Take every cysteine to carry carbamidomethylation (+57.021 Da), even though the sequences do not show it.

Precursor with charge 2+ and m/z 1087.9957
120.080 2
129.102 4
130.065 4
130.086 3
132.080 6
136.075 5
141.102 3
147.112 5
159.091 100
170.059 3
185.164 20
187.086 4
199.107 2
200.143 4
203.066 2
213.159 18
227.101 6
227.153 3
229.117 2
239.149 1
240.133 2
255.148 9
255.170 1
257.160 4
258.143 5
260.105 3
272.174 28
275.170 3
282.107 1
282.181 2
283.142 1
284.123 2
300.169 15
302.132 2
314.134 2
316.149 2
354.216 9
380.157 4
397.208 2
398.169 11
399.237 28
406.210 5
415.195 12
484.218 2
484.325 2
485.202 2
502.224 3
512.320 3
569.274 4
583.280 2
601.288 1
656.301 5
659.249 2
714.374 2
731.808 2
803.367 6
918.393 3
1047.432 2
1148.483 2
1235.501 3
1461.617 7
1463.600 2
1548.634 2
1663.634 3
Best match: VIWIDSPESTEDFSYMQK [0.99]
Modifications: none
Share of listed intensity explained: 82%
Bonds covered: 15 of 17
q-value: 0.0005
Residues the ladder does not order: V1-I2, P7-E8
Explained peaks:
120.080 2 Imm-F
129.102 4 y1-H2O
130.065 4 unknown
130.086 3 y1-NH3
132.080 6 unknown
136.075 5 Imm-Y
141.102 3 unknown
147.112 5 y1
159.091 100 Imm-W
170.059 3 unknown
185.164 20 a2
187.086 4 unknown
199.107 2 int PE-CO
200.143 4 unknown
203.066 2 int DS
213.159 18 b2
227.101 6 int PE
227.153 3 unknown
229.117 2 int ID
239.149 1 unknown
240.133 2 unknown
255.148 9 unknown
255.170 1 unknown
257.160 4 y2-H2O
258.143 5 y2-NH3
260.105 3 int MQ
272.174 28 int IW-CO
275.170 3 y2
282.107 1 unknown
282.181 2 unknown
283.142 1 unknown
284.123 2 unknown
300.169 15 int IW
302.132 2 unknown
314.134 2 int SPE
316.149 2 int IDS
354.216 9 unknown
380.157 4 int FSY-H2O
397.208 2 unknown
398.169 11 int FSY
399.237 28 b3
406.210 5 y3
415.195 12 int WID
484.218 2 unknown
484.325 2 a4
485.202 2 unknown
502.224 3 int WIDS
512.320 3 b4
569.274 4 y4
583.280 2 unknown
601.288 1 unknown
656.301 5 y5
659.249 2 int PESTED
714.374 2 b6
731.808 2 unknown
803.367 6 y6
918.393 3 y7
1047.432 2 y8
1148.483 2 y9
1235.501 3 y10
1461.617 7 y12
1463.600 2 unknown
1548.634 2 y13
1663.634 3 unknown

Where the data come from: For digestion, trypsin was used. Which instrument and fragmentation? Q Exactive and HCD.